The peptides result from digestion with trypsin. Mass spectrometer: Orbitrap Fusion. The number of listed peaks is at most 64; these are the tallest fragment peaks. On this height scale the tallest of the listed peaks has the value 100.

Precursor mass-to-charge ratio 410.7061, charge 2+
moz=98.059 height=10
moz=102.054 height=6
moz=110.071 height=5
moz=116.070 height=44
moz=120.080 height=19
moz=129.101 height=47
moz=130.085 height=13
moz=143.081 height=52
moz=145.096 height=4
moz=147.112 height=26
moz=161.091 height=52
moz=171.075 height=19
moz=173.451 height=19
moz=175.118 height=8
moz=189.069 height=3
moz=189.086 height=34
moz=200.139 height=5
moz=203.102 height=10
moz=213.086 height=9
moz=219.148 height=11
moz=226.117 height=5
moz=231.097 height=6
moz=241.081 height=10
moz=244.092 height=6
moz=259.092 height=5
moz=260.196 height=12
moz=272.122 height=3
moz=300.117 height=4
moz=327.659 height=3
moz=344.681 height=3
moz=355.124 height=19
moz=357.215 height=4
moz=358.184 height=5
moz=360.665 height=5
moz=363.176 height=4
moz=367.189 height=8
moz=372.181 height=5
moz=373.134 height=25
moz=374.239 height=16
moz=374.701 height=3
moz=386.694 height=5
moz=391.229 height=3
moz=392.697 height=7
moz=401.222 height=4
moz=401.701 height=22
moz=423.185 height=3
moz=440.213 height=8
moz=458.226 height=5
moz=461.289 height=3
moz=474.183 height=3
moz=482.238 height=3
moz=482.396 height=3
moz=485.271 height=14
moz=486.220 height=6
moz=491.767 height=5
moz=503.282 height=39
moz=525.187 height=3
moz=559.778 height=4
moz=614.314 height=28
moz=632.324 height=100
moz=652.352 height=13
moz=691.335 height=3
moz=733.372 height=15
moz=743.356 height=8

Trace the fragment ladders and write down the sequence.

The precursor at m/z 410.7061, charge 2+, has a neutral mass of 819.398 Da.

Beginning at water plus a proton (19.018), read the y ions from the C-terminus:
y1 147.112: +128.094 = K
y2 260.196: +113.084 = L/I
y3 374.239: +114.043 = N
y4 503.282: +129.043 = E
y5 632.324: +129.042 = E
y6 733.372: +101.048 = T
MH+ exceeds the last y ion by 87.03, corresponding to S

The matching sequence is STEENIK, which has a calculated mass of 819.397 Da. Note that the steps do not separate L from I.

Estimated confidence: confident
Identified fragments: y5 at 632.324; a2 at 161.091; y1-H2O at 129.101; y4 at 503.282; b2 at 189.086; y5-H2O at 614.314; y1 at 147.112; internal EEN at 373.134; prec-H2O^2 at 401.701; b2-H2O at 171.075; internal EEN-H2O at 355.124; y3 at 374.239; y6 at 733.372; y4-H2O at 485.271; y1-NH3 at 130.085; y2 at 260.196; internal TE-CO at 203.102; internal EE-H2O at 241.081; internal TE-H2O at 213.086; y6^2 at 367.189; immonium E at 102.054; internal EENI at 486.220; internal TE at 231.097; internal EN at 244.092; internal EE at 259.092; y6-H2O^2 at 358.184; b3-H2O at 300.117; y3-NH3 at 357.215; internal TEEN at 474.183